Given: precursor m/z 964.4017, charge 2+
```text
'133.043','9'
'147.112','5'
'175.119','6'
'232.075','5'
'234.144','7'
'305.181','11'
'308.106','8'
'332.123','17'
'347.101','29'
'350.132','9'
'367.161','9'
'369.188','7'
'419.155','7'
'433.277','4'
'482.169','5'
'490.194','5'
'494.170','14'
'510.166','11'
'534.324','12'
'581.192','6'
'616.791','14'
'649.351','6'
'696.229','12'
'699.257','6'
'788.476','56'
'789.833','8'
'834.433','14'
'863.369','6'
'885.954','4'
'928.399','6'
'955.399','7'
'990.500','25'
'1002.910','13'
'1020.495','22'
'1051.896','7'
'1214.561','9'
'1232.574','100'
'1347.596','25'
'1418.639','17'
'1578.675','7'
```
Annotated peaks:
147.112 y1
234.144 y2
305.181 y3
433.277 y4
534.324 y5
649.351 y6
834.433 y8
1020.495 y10
1232.574 y12
616.791 y12^2
1347.596 y13
1418.639 y14
1578.675 y15
789.833 y15^2
863.369 y16^2
350.132 b3
510.166 b4
581.192 b5
696.229 b6
1214.561 y12-H2O
332.123 b3-H2O
482.169 a4
955.399 precursor-H2O^2
232.075 internal-C(+57.02)A
308.106 internal-FC(+57.02)
347.101 internal-C(+57.02)AD
494.170 internal-FC(+57.02)AD
133.043 imm. C(cam)
Best hit: DSFC(+57.02)ADPDGEGQDTKASK
Confidence: almost certain
Modified residues: carbamidomethylation on C4
Share of listed intensity explained: 73%
Bonds covered: 13 of 17
Protein match: Proliferation marker protein Ki-67 (Mki67, E9PVX6)
Position in protein: 127-144
Taxon: Mus musculus
Measured neutral mass: 1926.789 Da
Order not shown by the fragments: D1-S2, P7-D8, G9-E10, G11-Q12

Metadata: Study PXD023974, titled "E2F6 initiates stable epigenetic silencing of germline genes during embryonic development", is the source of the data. Taxonomy: Mus musculus. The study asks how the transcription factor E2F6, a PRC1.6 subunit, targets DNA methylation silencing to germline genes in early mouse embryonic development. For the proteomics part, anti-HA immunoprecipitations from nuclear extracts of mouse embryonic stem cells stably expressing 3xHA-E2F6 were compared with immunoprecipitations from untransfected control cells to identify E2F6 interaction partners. Recorded for this sample: strain: E14TG2a embryonic stem cells; material: nuclear extract; genotype: 3xHA-E2F6 expressing; treatment: anti-HA immunoprecipitation. Instrument of acquisition: Q Exactive Plus.